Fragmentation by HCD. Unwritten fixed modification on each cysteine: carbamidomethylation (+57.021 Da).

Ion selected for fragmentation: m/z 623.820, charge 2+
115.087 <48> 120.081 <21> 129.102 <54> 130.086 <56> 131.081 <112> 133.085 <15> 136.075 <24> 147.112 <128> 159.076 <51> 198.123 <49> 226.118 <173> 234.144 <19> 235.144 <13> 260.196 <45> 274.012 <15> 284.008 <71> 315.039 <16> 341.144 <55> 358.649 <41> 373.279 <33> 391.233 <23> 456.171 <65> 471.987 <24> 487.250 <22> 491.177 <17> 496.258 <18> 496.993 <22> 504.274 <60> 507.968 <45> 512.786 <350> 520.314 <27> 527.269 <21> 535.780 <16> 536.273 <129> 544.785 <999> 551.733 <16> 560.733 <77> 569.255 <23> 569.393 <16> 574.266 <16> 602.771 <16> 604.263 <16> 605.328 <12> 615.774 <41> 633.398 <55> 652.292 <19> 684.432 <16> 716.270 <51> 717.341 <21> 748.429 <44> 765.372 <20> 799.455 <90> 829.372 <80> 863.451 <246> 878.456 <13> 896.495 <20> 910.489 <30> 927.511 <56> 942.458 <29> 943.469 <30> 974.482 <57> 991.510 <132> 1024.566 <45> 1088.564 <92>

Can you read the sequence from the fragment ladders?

For the precursor at m/z 623.820 in charge state 2+, the neutral mass is 1245.625 Da.

We read the y series from the C-terminus, starting from water plus a proton (19.018):
y1 147.112: +128.094 = K
y2 260.196: +113.084 = L/I
y3 373.279: +113.083 = L/I
y4 520.314: +147.035 = M(+15.99)
y5 633.398: +113.084 = L/I
y6 748.429: +115.031 = D
y7 863.451: +115.022 = D
y8 991.510: +128.059 = Q
y9 1088.564: +97.054 = P
Remainder from the last y ion to MH+: 158.07 = a gap consistent with A + S, or G + T

From these steps alone: <gap 158.07>PQDDLM(ox)LLK. Leu and Ile weigh the same, so both are written L.

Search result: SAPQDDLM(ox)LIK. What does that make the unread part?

158.07 Da is SA, whose residues add up to 158.069.
Whole peptide: calculated 1245.627 Da, measured 1245.625.

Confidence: 99%
Fragment assignments: 544.785 (y9++); 512.786 (y9-CH4SO++); 863.451 (y7); 226.118 (internal-PQ); 991.510 (y8); 536.273 (y9-NH3++); 147.112 (y1); 131.081 (a2); 1088.564 (y9); 799.455 (y7-CH4SO); 456.171 (internal-PQDD); 974.482 (y8-NH3); 130.086 (y1-NH3); 927.511 (y8-CH4SO); 341.144 (internal-PQD); 633.398 (y5); 129.102 (y1-H2O); 159.076 (b2); 198.123 (internal-PQ-CO); 1024.566 (y9-CH4SO); 260.196 (y2); 748.429 (y6); 373.279 (y3); 520.314 (y4); 569.255 (internal-PQDDL); 487.250 (y8-H2O++); 496.258 (y8++); 491.177 (internal-DDLM(ox)); 684.432 (y6-CH4SO); 535.780 (y9-H2O++)